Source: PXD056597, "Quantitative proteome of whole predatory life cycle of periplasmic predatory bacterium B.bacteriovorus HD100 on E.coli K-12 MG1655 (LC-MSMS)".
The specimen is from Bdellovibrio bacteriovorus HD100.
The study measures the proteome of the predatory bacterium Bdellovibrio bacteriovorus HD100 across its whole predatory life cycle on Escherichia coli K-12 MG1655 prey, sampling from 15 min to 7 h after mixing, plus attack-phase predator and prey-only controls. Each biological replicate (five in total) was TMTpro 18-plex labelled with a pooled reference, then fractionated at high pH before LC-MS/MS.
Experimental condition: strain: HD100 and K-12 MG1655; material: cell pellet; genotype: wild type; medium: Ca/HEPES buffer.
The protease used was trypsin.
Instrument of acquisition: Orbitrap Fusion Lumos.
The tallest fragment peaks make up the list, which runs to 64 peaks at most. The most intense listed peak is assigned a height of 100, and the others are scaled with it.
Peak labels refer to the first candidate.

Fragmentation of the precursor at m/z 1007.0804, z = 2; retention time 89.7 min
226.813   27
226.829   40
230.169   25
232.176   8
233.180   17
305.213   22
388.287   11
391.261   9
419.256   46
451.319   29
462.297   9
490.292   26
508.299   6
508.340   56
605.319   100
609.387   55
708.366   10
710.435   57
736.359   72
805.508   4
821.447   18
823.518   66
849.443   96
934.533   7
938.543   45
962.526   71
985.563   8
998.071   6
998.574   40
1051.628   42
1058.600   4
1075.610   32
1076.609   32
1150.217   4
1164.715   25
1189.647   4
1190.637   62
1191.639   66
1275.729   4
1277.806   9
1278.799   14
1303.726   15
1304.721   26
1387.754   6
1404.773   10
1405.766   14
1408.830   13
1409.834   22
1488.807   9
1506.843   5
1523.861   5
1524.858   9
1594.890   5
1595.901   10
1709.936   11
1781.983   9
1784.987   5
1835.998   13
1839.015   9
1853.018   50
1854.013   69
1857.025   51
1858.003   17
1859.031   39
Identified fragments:
y1+ +K(tmtpro)	451.319
y2+ +G	508.340
y3+ +T	609.387
y4+ +T	710.435
y5+ +L	823.518
y6+ +D	938.543
y7+ +L	1051.628
y8+ +L	1164.715
y9+ +L	1277.806
y10+ +M	1408.830
y11+ +D	1523.861
y12+ +A	1594.890
b1+ +(tmtpro)-N	419.256
b2+ +A	490.292
b3+ +D	605.319
b4+ +M	736.359
b5+ +L	849.443
b6+ +L	962.526
b7+ +L	1075.610
b8+ +D	1190.637
b9+ +L	1303.726
b10+ +T	1404.773
y5-H2O+	805.508
y11-NH3+	1506.843
a1+	391.261
a2+	462.297
a4+	708.366
a5+	821.447
a6+	934.533
a9+	1275.729
precursor-H2O++	998.071
intact tag	305.213
b7+ isotope	1076.609
b8+ isotope	1191.639
b10+ isotope	1405.766
y10+ isotope	1409.834
y11+ isotope	1524.858
Proposed sequence: (tmtpro)-NADMLLLDLTTGK(tmtpro) 99%
Modifications: a TMTpro tag on the N-terminus and a TMTpro tag on K13; Chemical formula: C76[13C]14H155N17[15N]4O27S; Monoisotopic mass: 2012.1473 Da; Error: -0.5 ppm; Intensity explained: 69%; Organism: Bdellovibrio bacteriovorus